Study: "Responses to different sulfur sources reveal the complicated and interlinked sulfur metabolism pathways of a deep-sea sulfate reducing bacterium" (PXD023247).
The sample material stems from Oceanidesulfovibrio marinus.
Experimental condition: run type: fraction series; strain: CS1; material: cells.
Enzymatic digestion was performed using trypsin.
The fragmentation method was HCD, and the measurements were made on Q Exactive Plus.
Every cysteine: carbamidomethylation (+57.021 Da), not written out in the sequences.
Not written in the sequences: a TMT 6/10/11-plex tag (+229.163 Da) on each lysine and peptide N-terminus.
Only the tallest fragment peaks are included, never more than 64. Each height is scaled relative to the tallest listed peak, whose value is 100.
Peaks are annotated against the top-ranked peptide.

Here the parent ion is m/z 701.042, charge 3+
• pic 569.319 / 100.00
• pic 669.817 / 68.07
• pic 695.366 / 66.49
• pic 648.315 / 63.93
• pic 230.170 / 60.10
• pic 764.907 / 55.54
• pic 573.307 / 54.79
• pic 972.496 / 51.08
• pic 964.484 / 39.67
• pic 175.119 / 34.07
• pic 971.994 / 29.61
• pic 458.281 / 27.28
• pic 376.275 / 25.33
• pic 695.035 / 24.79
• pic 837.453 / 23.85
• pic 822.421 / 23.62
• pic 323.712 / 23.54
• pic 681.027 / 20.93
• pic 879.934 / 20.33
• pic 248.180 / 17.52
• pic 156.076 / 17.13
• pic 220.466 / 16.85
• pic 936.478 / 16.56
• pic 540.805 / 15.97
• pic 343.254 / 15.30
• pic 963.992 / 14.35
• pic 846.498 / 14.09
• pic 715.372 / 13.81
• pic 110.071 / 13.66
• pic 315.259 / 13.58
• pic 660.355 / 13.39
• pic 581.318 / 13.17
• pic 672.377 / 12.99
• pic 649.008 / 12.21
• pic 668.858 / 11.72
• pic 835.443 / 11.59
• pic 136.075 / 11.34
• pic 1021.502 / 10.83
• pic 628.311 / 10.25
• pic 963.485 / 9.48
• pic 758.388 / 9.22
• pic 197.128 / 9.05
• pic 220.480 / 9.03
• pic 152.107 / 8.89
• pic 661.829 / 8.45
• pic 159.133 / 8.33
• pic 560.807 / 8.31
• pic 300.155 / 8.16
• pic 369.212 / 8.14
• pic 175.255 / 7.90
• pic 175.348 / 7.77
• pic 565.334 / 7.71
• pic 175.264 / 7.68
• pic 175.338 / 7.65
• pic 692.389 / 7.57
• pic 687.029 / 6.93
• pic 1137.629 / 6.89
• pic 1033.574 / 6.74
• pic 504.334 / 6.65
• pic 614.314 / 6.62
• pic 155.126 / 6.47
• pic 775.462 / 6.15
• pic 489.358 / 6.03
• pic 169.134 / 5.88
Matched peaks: 175.12 [y1] | 323.71 [y3^2+] | 775.46 [y4] | 846.50 [y5] | 540.81 [y7^2+] | 1137.63 [y8] | 569.32 [y8^2+] | 715.37 [y10^2+] | 764.91 [y11^2+] | 822.42 [y12^2+] | 879.93 [y13^2+] | 343.25 [b1] | 458.28 [b2] | 573.31 [b3] | 672.38 [b4] | 835.44 [b5] | 964.48 [b6] | 1021.50 [b7] | 628.31 [b9^2+] | 963.99 [b13^2+] | 560.81 [y8-NH3^2+] | 315.26 [a1] | 695.04 [p-H2O^3+] | 695.37 [p-NH3^3+] | 110.07 [immonium H] | 136.08 [immonium Y] | 230.17 [whole tag]
Top candidate: IDDVYEGPHAENKR (prob. 0.99)
Modified residues: only the fixed ones; Calculated mass: 2100.1006 Da; Bond coverage: 11 of 13; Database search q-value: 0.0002; From protein: GDP-mannose 4,6-dehydratase (gmd, A0A6P1ZKI0); Protein positions: 44-57; Taxon: Oceanidesulfovibrio marinus; Order not shown by the fragments: P8-H9, N12-K13